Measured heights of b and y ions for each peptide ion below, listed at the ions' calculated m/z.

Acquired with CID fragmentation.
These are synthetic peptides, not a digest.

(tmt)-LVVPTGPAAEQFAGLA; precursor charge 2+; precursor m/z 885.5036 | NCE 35
(331.198, 1.00) y4, (343.254, 12.00) b1, (442.323, 25.00) b2, (478.266, 1.00) y5, (541.391, 100.00) b3
(606.325, 2.00) y6, (638.444, 1.00) b4, (735.367, 4.00) y7, (739.492, 7.00) b5, (796.513, 10.00) b6
(806.404, 4.00) y8, (964.603, 4.00) b8, (974.494, 2.00) y10, (1031.516, 5.00) y11, (1035.640, 9.00) b9
(1164.683, 7.00) b10, (1229.616, 54.00) y13, (1292.741, 4.00) b11, (1328.684, 9.00) y14, (1427.753, 5.00) y15
(1439.810, 3.00) b12

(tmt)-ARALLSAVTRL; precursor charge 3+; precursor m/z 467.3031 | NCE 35
(229.158, 19.99) b2++, (377.760, 19.99) b5++, (389.251, 19.99) y3, (456.795, 39.99) b7++, (457.308, 39.99) b2
(488.319, 39.99) y4, (506.329, 100.00) b8++, (556.853, 59.98) b9++, (559.356, 39.99) y5, (646.388, 100.00) y6
(759.472, 19.99) y7

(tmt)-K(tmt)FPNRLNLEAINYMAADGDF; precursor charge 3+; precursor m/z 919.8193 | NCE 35
(453.162, 3.85) y4, (524.199, 5.77) y5, (551.350, 1.92) b5++, (587.428, 3.85) b1, (595.236, 7.69) y6
(607.892, 1.92) b6++, (664.914, 7.69) b7++, (721.456, 11.54) b8++, (726.276, 5.77) y7, (734.497, 1.92) b2
(785.977, 21.15) b9++, (821.496, 30.77) b10++, (878.038, 76.90) b11++, (889.340, 9.61) y8, (935.059, 80.75) b12++
(1003.383, 5.77) y9, (1016.591, 100.00) b13++, (1082.111, 100.00) b14++, (1117.630, 90.38) b15++, (1153.148, 48.08) b16++
(1210.662, 21.15) b17++, (1239.172, 11.54) b18++, (1296.686, 11.54) b19++

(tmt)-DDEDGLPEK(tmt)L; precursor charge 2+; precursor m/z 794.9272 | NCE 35
(345.197, 6.00) b1, (460.224, 22.00) b2, (489.360, 14.00) y2, (589.267, 10.00) b3, (618.402, 1.00) y3
(704.294, 100.00) b4, (715.455, 56.01) y4, (729.380, 24.00) b9++, (761.315, 12.00) b5, (828.539, 5.00) y5
(874.399, 28.00) b6, (885.561, 93.02) y6, (971.452, 1.00) b7, (1000.588, 7.00) y7, (1100.495, 9.00) b8
(1129.630, 12.00) y8, (1244.657, 4.00) y9

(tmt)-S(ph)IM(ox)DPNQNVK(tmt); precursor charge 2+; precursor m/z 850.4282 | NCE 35
(376.276, 10.00) y1, (397.169, 3.00) b1, (475.344, 3.00) y2, (589.387, 4.00) y3, (657.288, 4.00) b3
(717.446, 3.00) y4, (772.315, 54.98) b4, (831.489, 1.00) y5, (928.541, 100.00) y6, (983.411, 1.00) b6
(1043.568, 6.00) y7, (1111.469, 1.00) b7, (1190.604, 4.00) y8, (1225.512, 1.00) b8, (1303.688, 4.00) y9
(1324.581, 5.00) b9

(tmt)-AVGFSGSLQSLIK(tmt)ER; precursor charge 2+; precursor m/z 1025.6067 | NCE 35
(301.207, 27.00) b1, (304.162, 3.00) y2, (400.276, 64.01) b2, (457.297, 45.00) b3, (551.843, 2.00) y7++
(604.366, 66.02) b4, (651.901, 4.00) y9++, (661.419, 52.00) y3, (680.411, 10.00) y10++, (691.398, 47.00) b5
(723.927, 3.00) y11++, (748.419, 23.00) b6, (774.503, 37.01) y4, (797.462, 10.00) y12++, (825.972, 32.01) y13++
(835.451, 39.99) b7, (874.030, 31.01) b13++, (875.507, 85.01) y14++, (887.588, 20.00) y5, (938.551, 100.00) b14++
(948.535, 98.00) b8, (974.620, 64.99) y6, (1076.594, 48.00) b9, (1102.678, 36.01) y7, (1163.626, 28.00) b10
(1215.762, 33.01) y8, (1276.710, 25.00) b11, (1302.794, 24.00) y9, (1359.816, 62.01) y10, (1389.794, 32.01) b12
(1446.848, 96.00) y11, (1593.916, 42.99) y12, (1650.938, 96.00) y13, (1747.052, 11.00) b13, (1750.006, 39.99) y14
(1876.094, 39.99) b14

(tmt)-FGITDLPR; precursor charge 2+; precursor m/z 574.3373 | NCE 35
(175.119, 5.00) y1, (272.172, 3.00) y2, (377.239, 4.00) b1, (385.256, 85.01) y3, (386.222, 11.00) y7++
(434.260, 1.00) b2, (547.344, 4.00) b3, (601.330, 2.00) y5, (648.392, 1.00) b4, (763.419, 100.00) b5
(771.436, 6.00) y7, (876.503, 12.00) b6, (973.556, 2.00) b7

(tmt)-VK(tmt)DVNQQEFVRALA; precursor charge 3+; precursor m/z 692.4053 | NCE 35
(329.239, 12.00) b1, (343.752, 5.00) b2++, (401.265, 100.00) b3++, (403.232, 1.00) y7++, (430.277, 6.00) y4
(450.800, 14.00) b4++, (467.261, 5.00) y8++, (507.821, 24.00) b5++, (529.346, 10.00) y5, (571.850, 26.00) b6++
(635.880, 48.00) b7++, (676.414, 29.00) y6, (700.401, 23.00) b8++, (773.935, 30.00) b9++, (801.523, 5.00) b3
(805.457, 22.00) y7, (823.469, 18.99) b10++, (873.989, 13.00) y13++, (900.592, 7.00) b4, (901.520, 4.00) b11++
(933.515, 16.00) y8, (937.038, 4.00) b12++, (993.580, 1.00) b13++, (1014.635, 5.00) b5, (1061.574, 5.00) y9
(1142.693, 3.00) b6, (1175.617, 11.00) y10, (1274.685, 27.00) y11, (1389.712, 1.00) y12

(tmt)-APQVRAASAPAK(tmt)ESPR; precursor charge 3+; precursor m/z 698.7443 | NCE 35
(272.172, 4.00) y2, (301.207, 20.00) b1, (359.204, 22.00) y3, (391.248, 16.00) b5++, (423.256, 1.00) y5++
(426.766, 3.00) b6++, (462.285, 4.00) b7++, (488.246, 4.00) y4, (505.801, 6.00) b8++, (507.301, 15.00) y7++
(526.319, 12.00) b3, (541.319, 5.00) b9++, (542.819, 5.00) y8++, (586.335, 4.00) y9++, (589.846, 3.00) b10++
(621.854, 3.00) y10++, (625.387, 10.00) b4, (657.372, 8.00) y11++, (735.423, 2.00) y12++, (781.488, 4.00) b5
(784.957, 5.00) y13++, (803.993, 16.00) b12++, (845.504, 4.00) y5, (848.986, 3.00) y14++, (852.525, 2.00) b6
(868.515, 83.01) b13++, (897.513, 100.00) y15++, (912.031, 15.00) b14++, (916.541, 3.00) y6, (923.562, 3.00) b7
(960.557, 31.01) b15++, (1010.594, 2.00) b8, (1013.594, 18.99) y7, (1081.632, 5.00) b9, (1084.631, 5.00) y8
(1171.663, 4.00) y9, (1242.700, 5.00) y10, (1249.721, 1.00) b11, (1313.737, 7.00) y11

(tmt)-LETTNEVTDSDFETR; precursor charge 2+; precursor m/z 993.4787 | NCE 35
(276.167, 2.00) y2, (343.254, 9.00) b1, (405.209, 2.00) y3, (472.297, 25.00) b2, (535.243, 2.00) y9++
(552.278, 68.99) y4, (573.345, 10.00) b3, (656.786, 3.00) y11++, (667.305, 3.00) y5, (674.392, 9.00) b4
(754.337, 100.00) y6, (788.435, 15.00) b5, (869.364, 8.00) y7, (917.478, 45.00) b6, (970.411, 18.99) y8
(1016.546, 27.00) b7, (1069.480, 22.00) y9, (1117.594, 10.00) b8, (1198.522, 7.00) y10, (1232.621, 89.01) b9
(1312.565, 11.00) y11, (1319.653, 4.00) b10, (1413.613, 11.00) y12, (1434.680, 49.00) b11, (1514.661, 20.00) y13
(1581.748, 5.00) b12, (1643.703, 13.00) y14, (1710.791, 14.00) b13, (1811.838, 4.00) b14

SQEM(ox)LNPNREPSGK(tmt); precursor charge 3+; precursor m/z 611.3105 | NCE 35
(216.098, 7.00) b2, (217.152, 1.00) y2++, (260.668, 3.00) y3++, (309.195, 36.01) y4++, (345.140, 8.00) b3
(373.716, 2.00) y5++, (376.276, 7.00) y1, (433.297, 16.00) y2, (451.766, 11.00) y6++, (492.176, 11.00) b4
(508.788, 6.00) y7++, (520.329, 21.00) y3, (543.753, 23.00) b9++, (557.314, 100.00) y8++, (605.260, 12.00) b5
(617.382, 64.99) y4, (656.801, 6.00) b11++, (670.878, 28.00) y10++, (700.317, 8.00) b12++, (719.303, 30.00) b6
(728.828, 5.00) b13++, (744.396, 26.00) y11++, (746.425, 13.00) y5, (808.917, 62.01) y12++, (816.356, 3.00) b7
(872.946, 1.00) y13++, (902.526, 1.00) y6, (930.399, 2.00) b8, (1215.542, 13.00) b10

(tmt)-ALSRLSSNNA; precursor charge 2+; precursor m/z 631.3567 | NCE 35
(301.207, 9.00) b1, (385.758, 3.00) b5++, (414.291, 7.00) b2, (429.274, 3.00) b6++, (472.790, 4.00) b7++
(481.257, 4.00) y9++, (492.205, 1.00) y5, (501.323, 5.00) b3, (529.811, 11.00) b8++, (586.833, 100.00) b9++
(605.289, 4.00) y6, (657.424, 3.00) b4, (761.390, 2.00) y7, (770.509, 1.00) b5, (848.422, 8.00) y8
(857.541, 2.00) b6, (944.573, 3.00) b7, (961.506, 12.00) y9, (1058.616, 2.00) b8